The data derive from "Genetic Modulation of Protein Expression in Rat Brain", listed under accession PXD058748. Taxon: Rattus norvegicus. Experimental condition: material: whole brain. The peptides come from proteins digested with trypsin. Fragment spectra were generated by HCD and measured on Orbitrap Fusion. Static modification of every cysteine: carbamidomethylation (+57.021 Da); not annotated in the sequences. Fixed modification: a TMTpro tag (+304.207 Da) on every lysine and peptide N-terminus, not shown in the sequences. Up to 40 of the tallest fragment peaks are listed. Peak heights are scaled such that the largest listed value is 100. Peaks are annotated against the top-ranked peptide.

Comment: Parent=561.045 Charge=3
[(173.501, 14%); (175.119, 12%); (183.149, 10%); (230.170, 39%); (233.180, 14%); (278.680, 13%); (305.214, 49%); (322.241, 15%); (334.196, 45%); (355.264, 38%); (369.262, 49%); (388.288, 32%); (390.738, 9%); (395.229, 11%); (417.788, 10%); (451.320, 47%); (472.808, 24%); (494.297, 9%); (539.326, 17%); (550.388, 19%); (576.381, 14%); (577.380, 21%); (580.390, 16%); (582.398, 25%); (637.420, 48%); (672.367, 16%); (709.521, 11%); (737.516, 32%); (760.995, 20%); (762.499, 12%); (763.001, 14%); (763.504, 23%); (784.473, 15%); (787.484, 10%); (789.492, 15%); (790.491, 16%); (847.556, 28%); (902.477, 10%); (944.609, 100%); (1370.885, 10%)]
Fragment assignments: 305.214 = tag ion | 369.262 = b1^2+ | 395.229 = PLSP internal | 417.788 = b2^2+ | 451.320 = y1 | 472.808 = y6^2+ | 494.297 = PLSPV internal | 550.388 = y2 | 709.521 = a1 | 737.516 = b1 | 847.556 = y5 | 944.609 = y6
Leading candidate: KPLSPVK (90%)
Mods: only the fixed ones; Molecular formula: C60[13C]21H140N12[15N]6O18; Explained intensity: 42%; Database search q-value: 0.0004; Protein match: Exonuclease 1 (Exo1, A6JGC0); Position in protein: 802-808; Precursor neutral mass: 1680.113 Da; Order not fixed by the main ion series: L3-P5